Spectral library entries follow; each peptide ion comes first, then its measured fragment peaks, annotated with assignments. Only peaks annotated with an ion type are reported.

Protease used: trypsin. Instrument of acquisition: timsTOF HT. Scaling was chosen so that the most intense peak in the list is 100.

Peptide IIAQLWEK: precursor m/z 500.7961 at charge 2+
86.096	37% [immonium L/I]
199.181	100% [a2]
200.104	44% [internal-AQ]
214.156	7% [internal-QL-CO]
227.176	25% [b2]
242.150	8% [internal-QL]
258.145	28% [y2-H2O]
272.176	15% [internal-LW-CO]
276.156	38% [y2]
288.135	7% [internal-WE-CO]
298.214	6% [b3]
300.172	25% [internal-LW]
313.188	84% [internal-IAQ]
316.130	18% [internal-WE]
343.186	2% [y5-H2O++]
398.277	3% [a4]
426.272	16% [b4]
429.216	13% [internal-LWE]
445.211	6% [y3-NH3]
462.236	72% [y3]
557.272	3% [internal-QLWE]
575.320	34% [y4]
685.367	2% [y5-H2O]
686.354	9% [y5-NH3]
703.380	14% [y5]
757.390	3% [y6-NH3]
774.415	72% [y6]
887.500	16% [y7]
Confidence: near certain, 99%